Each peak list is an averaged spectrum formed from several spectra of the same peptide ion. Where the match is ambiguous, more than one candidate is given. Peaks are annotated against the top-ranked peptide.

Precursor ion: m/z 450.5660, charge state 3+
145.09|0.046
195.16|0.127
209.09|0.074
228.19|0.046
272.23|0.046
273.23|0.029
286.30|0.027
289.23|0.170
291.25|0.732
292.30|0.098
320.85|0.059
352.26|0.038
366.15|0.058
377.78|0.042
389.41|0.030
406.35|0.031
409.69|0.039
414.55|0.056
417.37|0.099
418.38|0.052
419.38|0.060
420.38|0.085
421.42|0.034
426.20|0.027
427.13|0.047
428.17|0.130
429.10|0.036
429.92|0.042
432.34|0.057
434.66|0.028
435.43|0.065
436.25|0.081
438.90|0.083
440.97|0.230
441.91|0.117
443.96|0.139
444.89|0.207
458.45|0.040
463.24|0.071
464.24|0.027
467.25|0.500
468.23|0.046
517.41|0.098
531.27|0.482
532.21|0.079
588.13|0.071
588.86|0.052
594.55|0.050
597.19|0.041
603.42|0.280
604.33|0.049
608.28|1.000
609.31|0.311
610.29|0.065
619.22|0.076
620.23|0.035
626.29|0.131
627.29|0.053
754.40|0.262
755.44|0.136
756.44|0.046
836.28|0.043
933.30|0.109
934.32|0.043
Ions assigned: 289.23 -> y2, 619.22 -> y5, 836.28 -> y7, 933.30 -> y8, 417.37 -> b1, 366.15 -> b4++, 531.27 -> b7++, 467.25 -> y8++ or b6++, 444.89 -> precursor-H2O+++, 620.23 -> y5 iso1, 934.32 -> y8 iso1
Best match: (+144.10)-K(+144.10)PGC(+57.02)SNENR
Match probability: 99%
PTMs: an iTRAQ 4-plex tag on the N-terminus, an iTRAQ 4-plex tag on K1 and carbamidomethylation on C4
Elemental formula: C48[13C]6H92N18[15N]2O18S
Order not shown by the fragments: G3-C4, S5-E7, N8-R9

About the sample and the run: The sample was sourced from Arabidopsis thaliana. Acquired with CID fragmentation. Fragments were measured at unit resolution, so match them within 0.5 m/z.